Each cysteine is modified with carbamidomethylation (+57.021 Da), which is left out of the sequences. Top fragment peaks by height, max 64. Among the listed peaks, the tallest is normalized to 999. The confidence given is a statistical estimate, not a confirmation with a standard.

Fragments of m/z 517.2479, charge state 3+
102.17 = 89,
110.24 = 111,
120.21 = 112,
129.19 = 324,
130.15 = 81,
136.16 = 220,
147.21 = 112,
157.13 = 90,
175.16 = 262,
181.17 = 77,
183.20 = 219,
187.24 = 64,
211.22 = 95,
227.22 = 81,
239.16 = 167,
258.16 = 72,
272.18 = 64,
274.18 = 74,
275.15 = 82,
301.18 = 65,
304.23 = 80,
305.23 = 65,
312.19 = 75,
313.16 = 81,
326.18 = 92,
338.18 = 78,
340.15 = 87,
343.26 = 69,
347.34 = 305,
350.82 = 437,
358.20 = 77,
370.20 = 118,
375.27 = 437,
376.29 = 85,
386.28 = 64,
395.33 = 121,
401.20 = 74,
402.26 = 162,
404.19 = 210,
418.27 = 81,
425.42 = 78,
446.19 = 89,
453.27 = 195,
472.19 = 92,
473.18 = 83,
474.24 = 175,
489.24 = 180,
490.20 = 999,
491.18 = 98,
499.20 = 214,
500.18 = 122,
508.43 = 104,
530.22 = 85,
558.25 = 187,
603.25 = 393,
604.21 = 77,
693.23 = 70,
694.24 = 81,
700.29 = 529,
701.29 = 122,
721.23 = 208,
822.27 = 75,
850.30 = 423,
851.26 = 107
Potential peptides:
- GVTHYYEPLDAER (prob. 0.99)
PTMs: none
Calculated mass: 1548.7209 Da
Precursor error: +0.6 ppm
Measured neutral mass: 1548.722 Da
Identified fragments:
102.17 = 89 none,
110.24 = 111 imm. H,
120.21 = 112 none,
129.19 = 324 a2,
130.15 = 81 none,
136.16 = 220 imm. Y,
147.21 = 112 none,
157.13 = 90 b2 or y1-H2O,
175.16 = 262 y1,
181.17 = 77 none,
183.20 = 219 none,
187.24 = 64 none,
211.22 = 95 none,
227.22 = 81 none,
239.16 = 167 none,
258.16 = 72 b3,
272.18 = 64 none,
274.18 = 74 none,
275.15 = 82 none,
301.18 = 65 none,
304.23 = 80 y2,
305.23 = 65 none,
312.19 = 75 none,
313.16 = 81 none,
326.18 = 92 none,
338.18 = 78 none,
340.15 = 87 none,
343.26 = 69 none,
347.34 = 305 none,
350.82 = 437 y6++,
358.20 = 77 y3-NH3,
370.20 = 118 none,
375.27 = 437 y3,
376.29 = 85 y3 iso1,
386.28 = 64 none,
395.33 = 121 b4,
401.20 = 74 none,
402.26 = 162 none,
404.19 = 210 none,
418.27 = 81 none,
425.42 = 78 none,
446.19 = 89 none,
453.27 = 195 none,
472.19 = 92 y4-H2O,
473.18 = 83 none,
474.24 = 175 b8++,
489.24 = 180 none,
490.20 = 999 y4,
491.18 = 98 y4 iso1,
499.20 = 214 none,
500.18 = 122 none,
508.43 = 104 none,
530.22 = 85 none,
558.25 = 187 b5,
603.25 = 393 y5,
604.21 = 77 y5 iso1,
693.23 = 70 none,
694.24 = 81 none,
700.29 = 529 y6,
701.29 = 122 y6 iso1,
721.23 = 208 b6,
822.27 = 75 none,
850.30 = 423 b7,
851.26 = 107 b7 iso1

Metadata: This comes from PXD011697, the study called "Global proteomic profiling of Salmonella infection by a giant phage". Sample source (organism): Salmonella phage SPN3US. Recorded for this sample: material: cells; medium: M9CA medium with glucose. Peptides were generated by digestion with trypsin. Spectra from Orbitrap Fusion Lumos. Fragment tolerance: 0.5 m/z.